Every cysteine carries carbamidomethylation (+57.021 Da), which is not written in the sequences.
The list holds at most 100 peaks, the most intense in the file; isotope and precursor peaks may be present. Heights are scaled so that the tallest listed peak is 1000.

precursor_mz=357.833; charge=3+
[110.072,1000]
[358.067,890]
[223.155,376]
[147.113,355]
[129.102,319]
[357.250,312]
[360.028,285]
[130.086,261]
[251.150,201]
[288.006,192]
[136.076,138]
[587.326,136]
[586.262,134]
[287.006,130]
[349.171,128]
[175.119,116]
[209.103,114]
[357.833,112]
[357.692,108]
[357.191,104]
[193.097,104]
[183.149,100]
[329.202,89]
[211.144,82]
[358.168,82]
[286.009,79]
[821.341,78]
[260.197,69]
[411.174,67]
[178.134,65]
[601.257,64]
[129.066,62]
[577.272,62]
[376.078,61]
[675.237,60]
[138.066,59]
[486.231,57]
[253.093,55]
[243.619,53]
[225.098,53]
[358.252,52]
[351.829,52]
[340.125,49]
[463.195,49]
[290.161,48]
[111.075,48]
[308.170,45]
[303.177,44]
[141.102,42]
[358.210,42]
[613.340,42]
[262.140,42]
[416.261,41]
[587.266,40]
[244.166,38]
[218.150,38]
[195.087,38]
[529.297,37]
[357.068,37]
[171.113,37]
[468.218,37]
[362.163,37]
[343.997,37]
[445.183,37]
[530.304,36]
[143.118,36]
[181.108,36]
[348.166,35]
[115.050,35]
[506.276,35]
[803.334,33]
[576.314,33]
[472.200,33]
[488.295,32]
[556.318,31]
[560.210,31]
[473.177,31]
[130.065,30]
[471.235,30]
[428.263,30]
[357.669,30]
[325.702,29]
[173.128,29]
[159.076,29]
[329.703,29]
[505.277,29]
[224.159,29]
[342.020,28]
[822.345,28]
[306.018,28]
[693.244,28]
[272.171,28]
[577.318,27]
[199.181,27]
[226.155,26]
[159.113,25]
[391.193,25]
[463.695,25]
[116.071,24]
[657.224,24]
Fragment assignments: 147.11 -> y1 +K | 262.14 -> y2 +D | 349.17 -> y3 +S | 486.23 -> y4 +H | 243.62 -> y4++ | 601.26 -> y5 +D | 821.34 -> y7 +GY | 411.17 -> y7++ | 251.15 -> b2 +HI | 308.17 -> b3 +G | 471.24 -> b4 +Y | 586.26 -> b5 +D | 362.16 -> b6++ +H | 463.20 -> b8++ +SD | 129.10 -> y1-H2O | 130.09 -> y1-NH3 | 468.22 -> y4-H2O | 803.33 -> y7-H2O | 290.16 -> b3-H2O | 223.16 -> a2 | 351.83 -> p-H2O+++ | 357.83 -> p+++ | 143.12 -> internal IG-CO | 171.11 -> internal IG | 225.10 -> internal HS | 253.09 -> internal DH | 340.13 -> internal DHS | 473.18 -> internal GYDH | 110.07 -> immonium H | 136.08 -> immonium Y | 111.08 -> immonium H isotope | 224.16 -> a2 isotope | 358.17 -> p+++ isotope | 463.70 -> b8++ isotope | 587.27 -> b5 isotope | 822.35 -> y7 isotope
Possible peptides: {"HIGYDHSDK": "99%"}
Chemical formula: C46H66N14O16; Calculated monoisotopic mass: 1070.4781 Da; Protein match: S-adenosylmethionine synthase (A0A0F7SXZ6); Organism: Phaffia rhodozyma; Neutral mass: 1070.477 Da; Order taken from the database: H1-I2

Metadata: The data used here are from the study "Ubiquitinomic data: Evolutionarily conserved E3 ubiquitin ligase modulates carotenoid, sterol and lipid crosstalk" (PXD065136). The specimen is from Phaffia rhodozyma. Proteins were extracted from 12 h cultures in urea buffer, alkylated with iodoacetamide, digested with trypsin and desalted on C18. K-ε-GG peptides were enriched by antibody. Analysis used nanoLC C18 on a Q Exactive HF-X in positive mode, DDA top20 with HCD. Protein cleavage by trypsin. The spectra come from Q Exactive HF-X, and fragmentation was by HCD.